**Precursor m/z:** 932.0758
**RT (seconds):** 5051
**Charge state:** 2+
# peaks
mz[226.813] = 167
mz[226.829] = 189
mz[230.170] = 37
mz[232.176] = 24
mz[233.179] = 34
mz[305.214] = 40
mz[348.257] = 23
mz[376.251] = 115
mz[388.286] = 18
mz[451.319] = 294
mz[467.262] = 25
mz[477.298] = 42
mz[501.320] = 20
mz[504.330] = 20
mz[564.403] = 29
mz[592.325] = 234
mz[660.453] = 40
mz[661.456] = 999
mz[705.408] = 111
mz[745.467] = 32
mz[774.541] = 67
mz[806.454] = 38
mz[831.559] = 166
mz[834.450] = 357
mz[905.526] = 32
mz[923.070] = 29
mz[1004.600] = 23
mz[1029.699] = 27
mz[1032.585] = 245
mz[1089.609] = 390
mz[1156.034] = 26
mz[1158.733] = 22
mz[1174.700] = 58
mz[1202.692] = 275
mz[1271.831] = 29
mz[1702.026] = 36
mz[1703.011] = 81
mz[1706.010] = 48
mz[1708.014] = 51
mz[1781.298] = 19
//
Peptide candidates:
1. (tmtpro)-ATDLEVVGIPLK(tmtpro): firm
Mods: a TMTpro tag on the N-terminus and a TMTpro tag on K12
Molecular formula: C73[13C]14H149N15[15N]4O24
Theoretical neutral mass: 1862.1374 Da
Matched intensity: 80%
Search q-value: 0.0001
Species: Bdellovibrio bacteriovorus
Order taken from the database: none
Annotation:
451.319	y1
564.403	y2
661.456	y3
774.541	y4
831.559	y5
1029.699	y7
1158.733	y8
1271.831	y9
376.251	b1
477.298	b2
592.325	b3
705.408	b4
834.450	b5
1032.585	b7
1089.609	b8
1202.692	b9
348.257	a1
806.454	a5
1174.700	a9
923.070	parent-H2O^2
305.214	intact tag

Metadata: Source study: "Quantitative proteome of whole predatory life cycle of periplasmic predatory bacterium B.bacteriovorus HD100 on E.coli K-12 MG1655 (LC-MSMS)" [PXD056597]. The analysed material came from Bdellovibrio bacteriovorus HD100. The sample: strain: HD100 and K-12 MG1655; material: cell pellet; genotype: wild type; medium: Ca/HEPES buffer. Protein digestion was performed with trypsin. Analysis was carried out on Orbitrap Fusion Lumos.